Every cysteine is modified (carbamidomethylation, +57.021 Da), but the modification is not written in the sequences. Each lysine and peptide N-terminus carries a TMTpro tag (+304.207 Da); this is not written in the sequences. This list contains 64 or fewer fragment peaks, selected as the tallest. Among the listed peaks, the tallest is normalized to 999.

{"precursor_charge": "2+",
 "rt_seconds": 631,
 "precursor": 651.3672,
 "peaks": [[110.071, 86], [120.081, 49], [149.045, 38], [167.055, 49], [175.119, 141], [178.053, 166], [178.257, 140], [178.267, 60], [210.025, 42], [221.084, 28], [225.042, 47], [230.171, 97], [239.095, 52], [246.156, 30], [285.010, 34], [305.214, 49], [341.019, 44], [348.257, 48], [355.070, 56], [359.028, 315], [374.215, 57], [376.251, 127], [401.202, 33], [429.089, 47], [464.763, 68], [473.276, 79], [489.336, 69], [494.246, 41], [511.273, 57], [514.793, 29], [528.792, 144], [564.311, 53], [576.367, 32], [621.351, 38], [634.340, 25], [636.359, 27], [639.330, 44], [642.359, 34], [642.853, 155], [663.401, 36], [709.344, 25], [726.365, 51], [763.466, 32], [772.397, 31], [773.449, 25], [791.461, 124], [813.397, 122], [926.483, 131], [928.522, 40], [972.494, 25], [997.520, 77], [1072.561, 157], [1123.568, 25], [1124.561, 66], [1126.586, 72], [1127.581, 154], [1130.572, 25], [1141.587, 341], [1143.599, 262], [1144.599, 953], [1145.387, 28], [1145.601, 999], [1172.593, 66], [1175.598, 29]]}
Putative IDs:
1. ALSSQHQAR | 0.99
PTMs: only the fixed ones; Elemental formula: C48[13C]7H93N17[15N]2O17; Monoisotopic mass: 1300.7172 Da; Precursor error: +2.0 ppm; Cleavages seen: 8 of 8; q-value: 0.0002; Protein: Endoplasmic reticulum chaperone BiP (Hspa5, P20029); Location: 299-307; Taxon: Mus musculus
Fragment matches: y1 = 175.119; y2 = 246.156; y3 = 374.215; y4 = 511.273; y5 = 639.330; y6 = 726.365; y7 = 813.397; y8 = 926.483; b1 = 376.251; b2 = 489.336; b3 = 576.367; b4 = 663.401; b5 = 791.461; b6 = 928.522; b6^2 = 464.763; b7^2 = 528.792; b8^2 = 564.311; y4-17 = 494.246; y6-17 = 709.344; b5-18 = 773.449; a1 = 348.257; a5 = 763.466; prec-18^2 = 642.359; prec-17^2 = 642.853; imm H = 110.071; cleaved tag = 305.214

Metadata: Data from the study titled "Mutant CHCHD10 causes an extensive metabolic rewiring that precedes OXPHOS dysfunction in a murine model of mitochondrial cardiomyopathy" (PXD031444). In terms of species, the sample is from Mus musculus. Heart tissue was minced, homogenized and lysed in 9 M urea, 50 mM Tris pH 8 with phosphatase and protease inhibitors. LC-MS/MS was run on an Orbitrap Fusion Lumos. Sample details: material: heart. Peptides were generated by digestion with trypsin. For these measurements the instrument was Orbitrap Fusion Lumos and fragmentation was done by HCD.